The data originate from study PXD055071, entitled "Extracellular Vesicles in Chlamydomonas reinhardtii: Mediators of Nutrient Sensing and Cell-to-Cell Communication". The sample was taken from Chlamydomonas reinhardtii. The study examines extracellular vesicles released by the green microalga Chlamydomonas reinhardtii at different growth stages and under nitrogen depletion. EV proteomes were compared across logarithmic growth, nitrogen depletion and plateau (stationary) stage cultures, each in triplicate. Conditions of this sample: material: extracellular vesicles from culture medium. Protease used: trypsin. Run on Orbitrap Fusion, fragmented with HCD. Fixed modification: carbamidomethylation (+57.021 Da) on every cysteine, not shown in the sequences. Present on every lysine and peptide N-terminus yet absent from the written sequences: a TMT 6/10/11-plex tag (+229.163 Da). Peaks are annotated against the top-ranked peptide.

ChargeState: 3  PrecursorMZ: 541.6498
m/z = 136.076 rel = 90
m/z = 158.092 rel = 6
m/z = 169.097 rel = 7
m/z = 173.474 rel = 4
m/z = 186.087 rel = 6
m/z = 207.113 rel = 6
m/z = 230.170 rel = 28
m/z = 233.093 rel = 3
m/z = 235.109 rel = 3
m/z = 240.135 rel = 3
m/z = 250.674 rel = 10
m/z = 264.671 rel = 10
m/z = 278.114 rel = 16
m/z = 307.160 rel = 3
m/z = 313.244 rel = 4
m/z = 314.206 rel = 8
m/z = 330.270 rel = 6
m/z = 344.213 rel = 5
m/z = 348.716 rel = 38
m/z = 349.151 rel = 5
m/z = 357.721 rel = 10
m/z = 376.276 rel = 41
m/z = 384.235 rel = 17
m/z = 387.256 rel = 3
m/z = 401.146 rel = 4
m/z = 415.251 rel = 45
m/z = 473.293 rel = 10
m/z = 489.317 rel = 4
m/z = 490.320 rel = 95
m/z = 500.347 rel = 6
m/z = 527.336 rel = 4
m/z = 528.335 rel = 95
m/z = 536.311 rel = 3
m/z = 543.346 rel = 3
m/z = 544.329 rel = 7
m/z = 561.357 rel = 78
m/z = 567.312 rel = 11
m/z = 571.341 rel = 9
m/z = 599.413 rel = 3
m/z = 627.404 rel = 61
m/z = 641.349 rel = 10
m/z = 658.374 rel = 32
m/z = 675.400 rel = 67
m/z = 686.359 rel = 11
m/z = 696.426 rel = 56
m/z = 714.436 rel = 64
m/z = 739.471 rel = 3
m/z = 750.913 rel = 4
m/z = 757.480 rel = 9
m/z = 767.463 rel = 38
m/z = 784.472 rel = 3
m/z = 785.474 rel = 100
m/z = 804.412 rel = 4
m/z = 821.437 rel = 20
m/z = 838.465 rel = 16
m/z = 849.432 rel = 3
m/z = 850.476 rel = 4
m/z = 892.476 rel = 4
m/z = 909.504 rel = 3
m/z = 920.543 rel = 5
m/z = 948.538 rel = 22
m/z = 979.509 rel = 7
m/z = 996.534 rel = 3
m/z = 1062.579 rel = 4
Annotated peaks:
* 376.28 = y1 +K
* 490.32 = y2 +N
* 561.36 = y3 +A
* 675.40 = y4 +N
* 838.47 = y5 +Y
* 909.50 = y6 +A
* 996.53 = y7 +S
* 344.21 = b1 +N
* 415.25 = b2 +A
* 528.34 = b3 +I
* 627.40 = b4 +V
* 714.44 = b5 +S
* 785.47 = b6 +A
* 948.54 = b7 +Y
* 1062.58 = b8 +N
* 473.29 = y2-NH3
* 543.35 = y3-H2O
* 544.33 = y3-NH3
* 658.37 = y4-NH3
* 821.44 = y5-NH3
* 892.48 = y6-NH3
* 979.51 = y7-NH3
* 696.43 = b5-H2O
* 767.46 = b6-H2O
* 387.26 = a2
* 599.41 = a4
* 757.48 = a6
* 920.54 = a7
* 158.09 = int NA-CO
* 186.09 = int NA
* 207.11 = int AY-CO
* 235.11 = int AY
* 278.11 = int YN
* 349.15 = int AYN
* 136.08 = Y immonium
* 230.17 = intact tag
Best match: NAIVSAYNANK (0.99)
Molecular formula: C66[13C]8H121N17[15N]2O21 | Mass error: +5.1 ppm | Share of listed intensity explained: 84% | Bonds covered: 10 of 10 | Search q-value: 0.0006 | Organism: Chlamydomonas reinhardtii | Neutral mass: 1621.928 Da | Peptide ends: one end was not made by the enzyme